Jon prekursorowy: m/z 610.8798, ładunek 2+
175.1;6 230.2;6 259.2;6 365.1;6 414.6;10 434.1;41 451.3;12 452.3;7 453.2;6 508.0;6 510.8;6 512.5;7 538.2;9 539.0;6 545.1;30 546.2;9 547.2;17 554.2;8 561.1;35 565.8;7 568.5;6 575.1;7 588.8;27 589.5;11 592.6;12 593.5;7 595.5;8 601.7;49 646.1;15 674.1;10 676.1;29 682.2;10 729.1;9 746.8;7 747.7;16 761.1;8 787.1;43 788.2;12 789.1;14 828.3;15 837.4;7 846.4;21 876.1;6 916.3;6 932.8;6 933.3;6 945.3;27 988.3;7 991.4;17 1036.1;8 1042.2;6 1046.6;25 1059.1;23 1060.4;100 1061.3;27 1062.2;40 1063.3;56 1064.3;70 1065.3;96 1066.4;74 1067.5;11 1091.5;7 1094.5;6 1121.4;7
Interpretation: [+304.2071]-ELVTVVTR (0.99)
Chemical formula: C48[13C]7H98N12[15N]2O16
Calculated mass: 1219.7461 Da
Explained intensity: 24%
Bonds covered: 6 of 7
Protein's organism: Bacillus phage
Observed mass: 1219.745 Da
Order taken from the database: T4-V5
Identified fragments: 175.1 is y1 | 434.1 is b1 | 547.2 is b2 | 575.1 is y5 | 601.7 is precursor-H2O^2 | 646.1 is b3 | 674.1 is y6 | 787.1 is y7 | 788.2 is y7 13C | 828.3 is b5-H2O | 846.4 is b5 | 945.3 is b6 | 1046.6 is b7

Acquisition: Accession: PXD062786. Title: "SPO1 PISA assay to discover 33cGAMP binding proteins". Sample origin: Bacillus phage SPO1. The sample: material: phage-infected cell lysate; extract: soluble protein after heat treatment (PISA); multiplexed conditions: buffer control, 3′3′-cGAMP 200 µM, 3′3′-cGG 200 µM; heat gradient 48–58 °C. Proteins were cut into peptides with trypsin. How were the spectra acquired? On Orbitrap Eclipse, using CID. The fragment scans are low resolution (about ±0.5 m/z).